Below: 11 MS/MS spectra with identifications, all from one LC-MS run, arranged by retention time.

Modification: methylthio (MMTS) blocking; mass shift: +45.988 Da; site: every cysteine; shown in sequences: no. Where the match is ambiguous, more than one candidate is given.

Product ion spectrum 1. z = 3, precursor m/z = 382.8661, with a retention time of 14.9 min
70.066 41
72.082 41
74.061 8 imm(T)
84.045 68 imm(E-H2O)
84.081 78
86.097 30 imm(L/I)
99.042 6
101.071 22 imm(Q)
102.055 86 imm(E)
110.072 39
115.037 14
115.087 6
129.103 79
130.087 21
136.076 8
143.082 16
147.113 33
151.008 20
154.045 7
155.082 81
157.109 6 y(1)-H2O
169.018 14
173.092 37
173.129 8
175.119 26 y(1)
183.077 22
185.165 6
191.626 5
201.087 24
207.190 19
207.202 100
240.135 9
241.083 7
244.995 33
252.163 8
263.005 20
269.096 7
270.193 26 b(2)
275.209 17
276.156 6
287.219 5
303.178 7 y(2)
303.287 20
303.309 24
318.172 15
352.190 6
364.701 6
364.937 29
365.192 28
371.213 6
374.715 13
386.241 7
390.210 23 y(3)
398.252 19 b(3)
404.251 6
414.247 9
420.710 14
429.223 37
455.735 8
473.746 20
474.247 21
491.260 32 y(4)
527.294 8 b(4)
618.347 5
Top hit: RLQEETSQR [90%]

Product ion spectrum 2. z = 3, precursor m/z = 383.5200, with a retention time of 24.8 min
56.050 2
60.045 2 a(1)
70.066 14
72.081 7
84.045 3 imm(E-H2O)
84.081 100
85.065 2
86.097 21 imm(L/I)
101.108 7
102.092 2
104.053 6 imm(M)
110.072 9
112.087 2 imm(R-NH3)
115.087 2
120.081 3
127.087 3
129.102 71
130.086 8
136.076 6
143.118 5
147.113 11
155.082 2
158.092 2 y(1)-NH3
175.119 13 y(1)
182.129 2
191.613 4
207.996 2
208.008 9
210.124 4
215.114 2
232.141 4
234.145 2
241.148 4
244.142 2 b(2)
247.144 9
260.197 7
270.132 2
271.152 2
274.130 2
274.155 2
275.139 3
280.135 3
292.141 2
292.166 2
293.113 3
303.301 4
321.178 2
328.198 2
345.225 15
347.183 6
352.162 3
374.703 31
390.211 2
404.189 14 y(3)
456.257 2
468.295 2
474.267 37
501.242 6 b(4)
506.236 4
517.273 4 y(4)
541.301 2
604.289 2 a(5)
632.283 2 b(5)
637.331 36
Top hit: SREQMINDR [90%]

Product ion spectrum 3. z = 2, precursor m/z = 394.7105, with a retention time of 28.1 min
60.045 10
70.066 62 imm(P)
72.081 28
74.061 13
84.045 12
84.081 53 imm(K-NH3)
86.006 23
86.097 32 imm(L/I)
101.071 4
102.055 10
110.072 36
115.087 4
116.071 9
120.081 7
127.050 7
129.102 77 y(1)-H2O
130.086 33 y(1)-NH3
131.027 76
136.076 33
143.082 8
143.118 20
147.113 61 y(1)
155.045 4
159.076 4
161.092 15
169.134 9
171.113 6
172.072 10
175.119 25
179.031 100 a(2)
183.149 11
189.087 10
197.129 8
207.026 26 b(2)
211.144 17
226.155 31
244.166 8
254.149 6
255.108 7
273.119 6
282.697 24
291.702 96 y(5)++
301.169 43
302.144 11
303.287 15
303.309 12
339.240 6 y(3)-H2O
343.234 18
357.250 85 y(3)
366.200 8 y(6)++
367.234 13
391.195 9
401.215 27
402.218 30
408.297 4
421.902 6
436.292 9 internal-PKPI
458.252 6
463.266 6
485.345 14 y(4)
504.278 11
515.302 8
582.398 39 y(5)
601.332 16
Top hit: GCPKPIK [98%]

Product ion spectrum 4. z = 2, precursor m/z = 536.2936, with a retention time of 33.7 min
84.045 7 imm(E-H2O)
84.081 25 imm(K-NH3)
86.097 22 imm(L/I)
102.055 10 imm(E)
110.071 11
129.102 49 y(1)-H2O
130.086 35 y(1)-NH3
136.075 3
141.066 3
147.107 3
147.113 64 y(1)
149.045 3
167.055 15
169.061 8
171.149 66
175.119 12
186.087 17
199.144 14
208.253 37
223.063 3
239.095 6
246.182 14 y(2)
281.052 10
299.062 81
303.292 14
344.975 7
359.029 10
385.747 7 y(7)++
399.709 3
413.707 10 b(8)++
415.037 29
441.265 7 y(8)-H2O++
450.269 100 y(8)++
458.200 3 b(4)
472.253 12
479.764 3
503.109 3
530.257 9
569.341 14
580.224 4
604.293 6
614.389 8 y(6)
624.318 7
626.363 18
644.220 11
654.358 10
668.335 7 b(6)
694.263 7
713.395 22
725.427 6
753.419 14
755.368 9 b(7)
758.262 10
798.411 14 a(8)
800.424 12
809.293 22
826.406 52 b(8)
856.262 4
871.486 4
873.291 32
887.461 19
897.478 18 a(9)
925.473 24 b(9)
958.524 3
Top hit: GDERPLSAVK [99%]
Further peaks fit a co-eluting peptide: ANSSSGPSPLR/2 at m/z 536.77, with y(1) 175.119, b(2) 186.087, y(5) 569.341, y(6) 626.363, y(7) 713.395, y(8) 800.424, y(9) 887.461

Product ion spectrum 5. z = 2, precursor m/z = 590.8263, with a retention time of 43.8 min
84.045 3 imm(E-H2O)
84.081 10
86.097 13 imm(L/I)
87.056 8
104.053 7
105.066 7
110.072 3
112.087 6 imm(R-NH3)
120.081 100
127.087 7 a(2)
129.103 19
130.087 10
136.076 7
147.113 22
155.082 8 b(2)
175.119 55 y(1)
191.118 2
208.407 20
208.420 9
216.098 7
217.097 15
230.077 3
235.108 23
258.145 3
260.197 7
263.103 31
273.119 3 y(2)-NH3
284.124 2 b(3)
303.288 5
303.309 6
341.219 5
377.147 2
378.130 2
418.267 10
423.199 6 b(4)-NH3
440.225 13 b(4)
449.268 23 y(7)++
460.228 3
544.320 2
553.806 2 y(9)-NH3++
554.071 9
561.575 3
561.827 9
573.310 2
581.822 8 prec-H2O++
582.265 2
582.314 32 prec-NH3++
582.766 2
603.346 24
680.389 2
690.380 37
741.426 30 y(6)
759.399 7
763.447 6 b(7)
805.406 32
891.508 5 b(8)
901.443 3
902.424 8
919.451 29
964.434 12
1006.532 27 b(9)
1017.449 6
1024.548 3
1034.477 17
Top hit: GPERPLLQDR [99%]

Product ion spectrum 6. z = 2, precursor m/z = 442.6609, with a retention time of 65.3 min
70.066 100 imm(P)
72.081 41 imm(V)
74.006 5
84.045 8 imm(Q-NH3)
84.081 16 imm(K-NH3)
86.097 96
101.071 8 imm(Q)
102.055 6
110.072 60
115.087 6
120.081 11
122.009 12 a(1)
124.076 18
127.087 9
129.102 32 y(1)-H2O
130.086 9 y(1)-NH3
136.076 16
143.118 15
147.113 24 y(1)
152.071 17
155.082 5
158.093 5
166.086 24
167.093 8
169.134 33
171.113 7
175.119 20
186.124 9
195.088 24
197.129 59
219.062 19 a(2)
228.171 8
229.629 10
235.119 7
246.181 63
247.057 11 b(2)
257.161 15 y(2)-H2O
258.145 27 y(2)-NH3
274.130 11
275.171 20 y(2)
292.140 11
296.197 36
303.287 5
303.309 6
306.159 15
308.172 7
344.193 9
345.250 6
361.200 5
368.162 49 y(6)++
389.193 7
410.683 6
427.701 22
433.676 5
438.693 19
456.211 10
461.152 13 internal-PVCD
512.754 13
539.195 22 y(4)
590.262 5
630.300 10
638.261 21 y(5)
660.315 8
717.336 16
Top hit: CPVCDQK [95%]
Further peaks fit a co-eluting peptide: GPHPPSGLLGHGPQEMR/4 at m/z 442.47, with b(2) 155.082, y(1) 175.119, b(3) 292.140, y(2) 306.159, b(4) 389.193, b(7) 630.300, y(5) 660.315, y(6) 717.336

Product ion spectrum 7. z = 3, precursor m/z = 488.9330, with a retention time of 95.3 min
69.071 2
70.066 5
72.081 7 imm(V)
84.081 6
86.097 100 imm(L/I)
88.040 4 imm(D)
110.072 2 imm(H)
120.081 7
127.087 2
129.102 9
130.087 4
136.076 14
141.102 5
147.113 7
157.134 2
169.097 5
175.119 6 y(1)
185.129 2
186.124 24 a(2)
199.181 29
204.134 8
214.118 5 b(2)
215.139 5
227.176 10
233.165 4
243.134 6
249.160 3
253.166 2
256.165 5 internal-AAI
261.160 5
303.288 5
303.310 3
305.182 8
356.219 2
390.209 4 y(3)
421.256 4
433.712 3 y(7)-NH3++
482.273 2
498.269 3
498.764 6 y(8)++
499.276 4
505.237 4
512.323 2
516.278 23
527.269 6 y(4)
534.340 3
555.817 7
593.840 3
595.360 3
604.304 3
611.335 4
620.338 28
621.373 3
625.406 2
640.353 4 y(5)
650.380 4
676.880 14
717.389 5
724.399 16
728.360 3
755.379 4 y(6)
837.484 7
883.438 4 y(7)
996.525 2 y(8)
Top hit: NVAAIIQDIHSQR [99%]
Further peaks fit a co-eluting peptide: ILELLRPDPNTGK/3 at m/z 489.28, with y(1) 147.113, y(2) 204.134, b(2) 227.176, y(3) 305.182, b(3) 356.219, y(5) 516.278, y(7) 728.360

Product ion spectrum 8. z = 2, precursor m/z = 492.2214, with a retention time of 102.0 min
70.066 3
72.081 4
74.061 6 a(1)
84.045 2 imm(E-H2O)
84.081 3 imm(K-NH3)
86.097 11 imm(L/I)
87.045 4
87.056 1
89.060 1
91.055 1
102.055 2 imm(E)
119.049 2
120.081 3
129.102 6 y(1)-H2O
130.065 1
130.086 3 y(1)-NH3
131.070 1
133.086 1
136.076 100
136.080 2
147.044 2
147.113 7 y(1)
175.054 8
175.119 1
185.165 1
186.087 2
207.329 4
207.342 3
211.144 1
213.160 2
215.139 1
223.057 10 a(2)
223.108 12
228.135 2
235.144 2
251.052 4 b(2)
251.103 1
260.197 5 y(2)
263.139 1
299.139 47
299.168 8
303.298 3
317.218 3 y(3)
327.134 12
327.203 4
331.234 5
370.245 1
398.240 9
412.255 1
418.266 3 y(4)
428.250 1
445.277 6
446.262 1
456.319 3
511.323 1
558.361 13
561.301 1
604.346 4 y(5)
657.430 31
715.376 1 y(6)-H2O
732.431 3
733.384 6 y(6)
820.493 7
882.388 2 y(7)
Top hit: TCEWTGLK [99%]
Further peaks fit a co-eluting peptide: YYVLNALK/2 at m/z 492.28, with b(2) 327.134, y(3) 331.234, y(4) 445.277, y(5) 558.361, y(6) 657.430, y(7) 820.493

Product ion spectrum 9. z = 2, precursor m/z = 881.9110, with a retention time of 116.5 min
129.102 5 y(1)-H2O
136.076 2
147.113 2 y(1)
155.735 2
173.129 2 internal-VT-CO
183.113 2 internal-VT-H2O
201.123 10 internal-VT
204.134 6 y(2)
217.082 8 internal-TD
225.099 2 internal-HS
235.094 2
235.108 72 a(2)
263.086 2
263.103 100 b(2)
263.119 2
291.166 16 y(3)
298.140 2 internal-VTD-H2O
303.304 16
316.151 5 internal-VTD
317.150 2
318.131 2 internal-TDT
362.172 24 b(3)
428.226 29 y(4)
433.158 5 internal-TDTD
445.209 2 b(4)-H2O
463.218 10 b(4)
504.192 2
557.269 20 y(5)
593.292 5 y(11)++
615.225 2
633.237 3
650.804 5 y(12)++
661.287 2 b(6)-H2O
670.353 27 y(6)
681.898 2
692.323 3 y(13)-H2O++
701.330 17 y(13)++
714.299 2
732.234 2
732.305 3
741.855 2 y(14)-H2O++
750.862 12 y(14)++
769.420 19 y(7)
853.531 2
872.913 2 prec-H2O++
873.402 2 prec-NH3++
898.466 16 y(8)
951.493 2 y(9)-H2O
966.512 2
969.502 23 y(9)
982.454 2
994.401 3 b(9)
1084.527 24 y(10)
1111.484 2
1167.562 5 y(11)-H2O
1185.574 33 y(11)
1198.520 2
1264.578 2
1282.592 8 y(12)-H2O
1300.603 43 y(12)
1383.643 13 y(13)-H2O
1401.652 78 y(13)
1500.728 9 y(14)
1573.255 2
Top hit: DFVTDTDAEVLEHSGK [99%]

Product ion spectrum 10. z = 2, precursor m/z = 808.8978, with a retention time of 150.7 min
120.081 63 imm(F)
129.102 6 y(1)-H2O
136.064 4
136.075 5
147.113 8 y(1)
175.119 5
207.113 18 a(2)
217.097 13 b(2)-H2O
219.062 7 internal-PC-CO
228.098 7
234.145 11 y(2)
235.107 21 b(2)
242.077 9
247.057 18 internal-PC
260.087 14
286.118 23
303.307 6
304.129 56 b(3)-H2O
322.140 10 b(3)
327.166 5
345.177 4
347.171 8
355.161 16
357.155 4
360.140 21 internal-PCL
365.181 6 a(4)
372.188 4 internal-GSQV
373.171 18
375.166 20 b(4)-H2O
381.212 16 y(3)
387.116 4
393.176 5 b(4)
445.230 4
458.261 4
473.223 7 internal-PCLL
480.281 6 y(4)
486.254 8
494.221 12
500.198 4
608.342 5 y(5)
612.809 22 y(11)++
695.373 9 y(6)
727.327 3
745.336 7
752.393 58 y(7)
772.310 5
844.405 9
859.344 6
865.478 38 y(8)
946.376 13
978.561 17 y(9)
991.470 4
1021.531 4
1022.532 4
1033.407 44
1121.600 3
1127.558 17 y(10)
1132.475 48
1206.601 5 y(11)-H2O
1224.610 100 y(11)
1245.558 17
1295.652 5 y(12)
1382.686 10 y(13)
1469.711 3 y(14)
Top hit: FSSAPCLLGSQVFSK [99%]

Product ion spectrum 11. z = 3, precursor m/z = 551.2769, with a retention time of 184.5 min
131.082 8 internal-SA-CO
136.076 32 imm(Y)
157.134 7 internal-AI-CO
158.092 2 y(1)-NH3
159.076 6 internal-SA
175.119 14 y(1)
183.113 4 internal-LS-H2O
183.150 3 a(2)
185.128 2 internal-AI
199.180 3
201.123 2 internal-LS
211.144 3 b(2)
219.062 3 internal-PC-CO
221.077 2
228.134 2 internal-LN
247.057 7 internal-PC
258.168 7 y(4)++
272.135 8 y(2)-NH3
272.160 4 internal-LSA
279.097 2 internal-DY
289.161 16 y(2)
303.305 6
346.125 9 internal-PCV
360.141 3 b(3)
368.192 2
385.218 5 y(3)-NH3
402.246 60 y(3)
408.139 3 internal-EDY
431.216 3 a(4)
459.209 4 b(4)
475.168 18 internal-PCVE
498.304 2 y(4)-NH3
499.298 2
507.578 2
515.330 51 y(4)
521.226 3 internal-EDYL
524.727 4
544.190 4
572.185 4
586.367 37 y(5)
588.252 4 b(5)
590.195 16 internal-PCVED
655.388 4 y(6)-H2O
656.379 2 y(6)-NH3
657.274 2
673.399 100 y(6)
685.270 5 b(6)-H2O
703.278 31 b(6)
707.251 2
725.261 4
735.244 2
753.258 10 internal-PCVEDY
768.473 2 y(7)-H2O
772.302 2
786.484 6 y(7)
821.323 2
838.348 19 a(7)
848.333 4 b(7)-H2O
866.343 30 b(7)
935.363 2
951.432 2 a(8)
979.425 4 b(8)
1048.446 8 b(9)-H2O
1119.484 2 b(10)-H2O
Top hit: LPCVEDYLSAILNR [99%]

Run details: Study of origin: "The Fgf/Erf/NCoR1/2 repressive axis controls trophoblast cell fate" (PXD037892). Species of origin: Mus musculus. Digested with trypsin. These are HCD spectra.